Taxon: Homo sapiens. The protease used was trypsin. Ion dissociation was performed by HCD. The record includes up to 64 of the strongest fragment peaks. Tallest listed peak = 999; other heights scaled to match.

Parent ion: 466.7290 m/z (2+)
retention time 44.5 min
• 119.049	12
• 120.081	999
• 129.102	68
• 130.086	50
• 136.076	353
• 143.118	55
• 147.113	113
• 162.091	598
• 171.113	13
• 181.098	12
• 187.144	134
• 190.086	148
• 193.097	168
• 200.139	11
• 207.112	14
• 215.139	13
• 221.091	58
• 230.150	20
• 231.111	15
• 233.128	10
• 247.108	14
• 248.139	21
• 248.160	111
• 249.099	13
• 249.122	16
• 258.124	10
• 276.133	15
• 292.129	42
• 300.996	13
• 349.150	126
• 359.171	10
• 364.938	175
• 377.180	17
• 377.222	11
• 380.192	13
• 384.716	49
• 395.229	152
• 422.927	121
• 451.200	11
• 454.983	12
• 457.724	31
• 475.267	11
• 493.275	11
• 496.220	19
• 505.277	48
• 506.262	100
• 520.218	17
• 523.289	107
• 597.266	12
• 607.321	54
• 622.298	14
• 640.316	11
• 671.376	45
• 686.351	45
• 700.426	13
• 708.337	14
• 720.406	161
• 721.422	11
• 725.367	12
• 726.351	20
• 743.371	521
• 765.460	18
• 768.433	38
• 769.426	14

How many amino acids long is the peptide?
It has 7 residues.

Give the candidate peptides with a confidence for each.
(ac)-FGYQFTK 99%

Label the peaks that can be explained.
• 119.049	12 n/a
• 120.081	999 immonium F
• 129.102	68 y1-H2O+
• 130.086	50 y1-NH3+
• 136.076	353 immonium Y
• 143.118	55 n/a
• 147.113	113 y1+
• 162.091	598 a1+
• 171.113	13 n/a
• 181.098	12 n/a
• 187.144	134 n/a
• 190.086	148 b1+
• 193.097	168 internal GY-CO
• 200.139	11 n/a
• 207.112	14 n/a
• 215.139	13 n/a
• 221.091	58 internal GY
• 230.150	20 y2-H2O+
• 231.111	15 internal FT-H2O
• 233.128	10 n/a
• 247.108	14 b2+
• 248.139	21 internal QF-CO
• 248.160	111 y2+
• 249.099	13 n/a
• 249.122	16 internal FT
• 258.124	10 n/a
• 276.133	15 internal QF
• 292.129	42 internal YQ
• 300.996	13 n/a
• 349.150	126 internal GYQ
• 359.171	10 internal QFT-H2O
• 364.938	175 n/a
• 377.180	17 internal QFT
• 377.222	11 y3-H2O+
• 380.192	13 n/a
• 384.716	49 n/a
• 395.229	152 y3+
• 422.927	121 n/a
• 451.200	11 n/a
• 454.983	12 n/a
• 457.724	31 p-H2O++
• 475.267	11 n/a
• 493.275	11 n/a
• 496.220	19 internal GYQF
• 505.277	48 y4-H2O+
• 506.262	100 y4-NH3+
• 520.218	17 b4-H2O+
• 523.289	107 y4+
• 597.266	12 n/a
• 607.321	54 n/a
• 622.298	14 n/a
• 640.316	11 n/a
• 671.376	45 n/a
• 686.351	45 y5+
• 700.426	13 n/a
• 708.337	14 n/a
• 720.406	161 n/a
• 721.422	11 n/a
• 725.367	12 y6-H2O+
• 726.351	20 y6-NH3+
• 743.371	521 y6+
• 765.460	18 n/a
• 768.433	38 n/a
• 769.426	14 n/a

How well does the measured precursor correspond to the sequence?
Computed m/z 466.7293, giving -0.6 ppm error.

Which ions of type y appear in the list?
y1, y2, y3, y4, y5 and y6.

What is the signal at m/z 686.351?
For m/z 686.351, the assignment is y5+: the last 5 residues (YQFTK), charge 1+.